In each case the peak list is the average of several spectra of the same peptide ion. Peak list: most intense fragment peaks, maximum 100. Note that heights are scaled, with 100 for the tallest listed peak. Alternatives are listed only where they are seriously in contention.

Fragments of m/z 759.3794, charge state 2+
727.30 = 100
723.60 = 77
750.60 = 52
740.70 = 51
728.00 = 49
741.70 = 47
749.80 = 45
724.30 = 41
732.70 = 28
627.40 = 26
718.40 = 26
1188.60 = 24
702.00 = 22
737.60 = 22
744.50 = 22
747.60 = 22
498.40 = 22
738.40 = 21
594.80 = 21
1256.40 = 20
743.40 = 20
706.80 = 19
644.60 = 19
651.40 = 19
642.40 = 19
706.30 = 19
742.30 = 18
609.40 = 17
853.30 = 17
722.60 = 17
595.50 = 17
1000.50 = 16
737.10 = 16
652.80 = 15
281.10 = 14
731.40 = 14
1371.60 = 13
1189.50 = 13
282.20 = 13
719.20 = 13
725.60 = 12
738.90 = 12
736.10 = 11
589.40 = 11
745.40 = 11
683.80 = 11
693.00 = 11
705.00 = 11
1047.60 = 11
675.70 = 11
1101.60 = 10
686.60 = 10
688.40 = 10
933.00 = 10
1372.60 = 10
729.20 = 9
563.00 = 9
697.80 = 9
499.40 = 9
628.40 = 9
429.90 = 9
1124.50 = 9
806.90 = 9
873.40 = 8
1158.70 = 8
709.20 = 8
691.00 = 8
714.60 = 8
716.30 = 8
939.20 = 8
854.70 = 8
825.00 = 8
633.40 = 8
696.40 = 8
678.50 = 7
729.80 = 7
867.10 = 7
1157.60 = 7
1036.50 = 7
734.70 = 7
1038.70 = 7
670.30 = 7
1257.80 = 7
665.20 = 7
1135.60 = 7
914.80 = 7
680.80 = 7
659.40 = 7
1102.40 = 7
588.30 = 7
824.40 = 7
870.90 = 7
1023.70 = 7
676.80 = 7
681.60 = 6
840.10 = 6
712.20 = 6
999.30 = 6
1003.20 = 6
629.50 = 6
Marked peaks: y4 at 498.40; y4 isotope at 499.40; y5-H2O at 609.40; y5 at 627.40; y5 isotope at 628.40; y11 2+ at 651.40; b6 at 665.20; y12 2+ at 702.00; y6 at 740.70; prec-H2O 2+ at 750.60; y8 at 1000.50; y9 at 1101.60; y9 isotope at 1102.40; b10 at 1157.60; y10 at 1188.60; y10 isotope at 1189.50; b12 at 1371.60; b12 isotope at 1372.60
Possible sequences:
- DTISTM[+15.9949]LLEHVDK (confident)
Modified residues: oxidation on M6
Elemental formula: C64H108N16O24S
Calculated mass: 1516.7443 Da
Share of listed intensity explained: 21%
Backbone bonds with an ion: 11 of 12
Source protein: V-type proton ATPase subunit H (vma13, O14265)
Residues: 283-295

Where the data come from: Sample species: Schizosaccharomyces pombe. Fragmentation technique: CID. MS2 resolution: low (0.5 m/z tolerance).